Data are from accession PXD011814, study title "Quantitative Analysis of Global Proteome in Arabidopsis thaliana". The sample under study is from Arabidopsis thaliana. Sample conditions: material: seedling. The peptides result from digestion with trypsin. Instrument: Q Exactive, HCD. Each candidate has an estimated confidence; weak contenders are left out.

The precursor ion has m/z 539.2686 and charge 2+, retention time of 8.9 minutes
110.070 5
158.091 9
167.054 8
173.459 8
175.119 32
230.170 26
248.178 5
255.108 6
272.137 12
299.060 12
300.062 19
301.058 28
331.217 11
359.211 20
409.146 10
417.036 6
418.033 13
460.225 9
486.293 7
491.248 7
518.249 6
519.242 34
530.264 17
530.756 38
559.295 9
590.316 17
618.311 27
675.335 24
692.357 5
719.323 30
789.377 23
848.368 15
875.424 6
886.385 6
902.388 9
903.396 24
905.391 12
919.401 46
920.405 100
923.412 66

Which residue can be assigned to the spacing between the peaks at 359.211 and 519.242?
Gap 160.031: cysteine (C) with carbamidomethylation, residue mass 160.031.

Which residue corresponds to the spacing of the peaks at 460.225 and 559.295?
Gap: 99.070 | Match: valine (V) | Residue mass: 99.068

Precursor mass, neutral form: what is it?
Neutral mass = 2 × (m/z − 1.00728) = 1076.523 Da.

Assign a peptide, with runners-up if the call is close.
(tmt)-EC(cam)VGNNR
Probability: 0.99
Could also be: n/a

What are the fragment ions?
158.091 y1-NH3 | 175.119 y1 | 230.170 cleaved tag | 272.137 y2-NH3 | 331.217 a1 | 359.211 b1 | 460.225 y4 | 491.248 a2 | 519.242 b2 | 530.264 parent-H2O²⁺ | 530.756 parent-NH3²⁺ | 559.295 y5 | 590.316 a3 | 618.311 b3 | 675.335 b4 | 719.323 y6 | 789.377 b5 | 886.385 b6-NH3

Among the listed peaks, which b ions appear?
b1, b2, b3, b4 and b5.